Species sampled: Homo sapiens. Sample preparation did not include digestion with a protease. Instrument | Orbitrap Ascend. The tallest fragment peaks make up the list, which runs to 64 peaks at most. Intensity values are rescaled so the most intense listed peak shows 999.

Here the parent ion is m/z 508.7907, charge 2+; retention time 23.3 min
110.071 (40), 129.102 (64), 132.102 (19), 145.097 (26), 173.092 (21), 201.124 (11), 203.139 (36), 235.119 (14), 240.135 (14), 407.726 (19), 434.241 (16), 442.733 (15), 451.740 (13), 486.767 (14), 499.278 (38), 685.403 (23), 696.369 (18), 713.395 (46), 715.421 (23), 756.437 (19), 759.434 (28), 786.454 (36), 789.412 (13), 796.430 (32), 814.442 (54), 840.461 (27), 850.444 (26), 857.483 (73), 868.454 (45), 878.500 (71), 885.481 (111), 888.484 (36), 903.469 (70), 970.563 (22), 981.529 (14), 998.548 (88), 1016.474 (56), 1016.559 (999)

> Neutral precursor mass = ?
Using (m/z − 1.00728) × 2, the mass is 1015.567 Da.

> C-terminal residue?
L/I, that is, leucine or isoleucine.

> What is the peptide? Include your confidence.
KENKNVTAL
P(correct): 99%

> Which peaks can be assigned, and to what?
- 132.10: y1 +L
- 203.14: y2 +A
- 759.43: y7
- 888.48: y8 +E
- 713.40: b6
- 814.44: b7 +T
- 407.73: b7^2+
- 885.48: b8 +A
- 240.14: b2-18
- 696.37: b6-17
- 796.43: b7-18
- 868.45: b8-17
- 434.24: b8-18^2+
- 685.40: a6
- 857.48: a8

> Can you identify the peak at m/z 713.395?
The peak at m/z 713.395 is b6: the first 6 residues (KENKNV), charge 1+.